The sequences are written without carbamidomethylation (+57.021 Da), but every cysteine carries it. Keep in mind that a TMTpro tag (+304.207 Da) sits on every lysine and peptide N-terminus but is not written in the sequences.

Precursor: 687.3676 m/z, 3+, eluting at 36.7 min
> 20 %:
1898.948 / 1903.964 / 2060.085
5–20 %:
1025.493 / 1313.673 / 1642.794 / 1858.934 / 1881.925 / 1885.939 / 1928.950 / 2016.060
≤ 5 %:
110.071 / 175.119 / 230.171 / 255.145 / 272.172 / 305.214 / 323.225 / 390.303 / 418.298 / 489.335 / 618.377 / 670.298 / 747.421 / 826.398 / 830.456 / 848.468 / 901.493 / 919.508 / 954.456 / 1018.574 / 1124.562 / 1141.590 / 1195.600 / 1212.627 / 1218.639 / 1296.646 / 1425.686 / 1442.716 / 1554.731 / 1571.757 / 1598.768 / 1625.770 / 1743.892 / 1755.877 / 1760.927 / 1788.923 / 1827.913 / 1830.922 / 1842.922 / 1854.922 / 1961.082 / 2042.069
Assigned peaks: 175.12 (y1), 272.17 (y2), 1141.59 (y10), 1212.63 (y11), 1313.67 (y12), 1442.72 (y13), 1571.76 (y14), 1642.79 (y15), 418.30 (b1), 489.34 (b2), 618.38 (b3), 747.42 (b4), 848.47 (b5), 919.51 (b6), 1018.57 (b7), 1788.92 (b14), 255.15 (y2-NH3), 670.30 (y6-NH3), 826.40 (y7-NH3), 954.46 (y8-NH3), 1025.49 (y9-NH3), 1124.56 (y10-NH3), 1195.60 (y11-NH3), 1296.65 (y12-NH3), 1425.69 (y13-NH3), 1554.73 (y14-NH3), 1625.77 (y15-NH3), 830.46 (b5-H2O), 901.49 (b6-H2O), 390.30 (a1), 1760.93 (a14), 2060.09 (prec), 305.21 (cleaved tag)
Peptide call: IAEETAVAQRPGCTPR
ID confidence: firm
Modified residues: only the fixed ones; Elemental formula: C80[13C]7H147N25[15N]2O28S; Error: +0.2 ppm; Share of listed intensity explained: 49%; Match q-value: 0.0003; Protein: Golgin subfamily A member 1 (Golga1, A6JEW1); Taxon: Rattus norvegicus; Residues whose order the peaks leave open: A8-T14

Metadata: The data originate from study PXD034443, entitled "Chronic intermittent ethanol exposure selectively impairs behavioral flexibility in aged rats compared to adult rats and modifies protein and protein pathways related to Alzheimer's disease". Sample source (organism): Rattus norvegicus. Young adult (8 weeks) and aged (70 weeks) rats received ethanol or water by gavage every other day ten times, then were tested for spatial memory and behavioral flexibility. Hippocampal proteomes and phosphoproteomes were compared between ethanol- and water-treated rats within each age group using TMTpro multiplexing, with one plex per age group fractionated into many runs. Peptides were generated by digestion with trypsin. The instrument in this experiment was Q Exactive HF.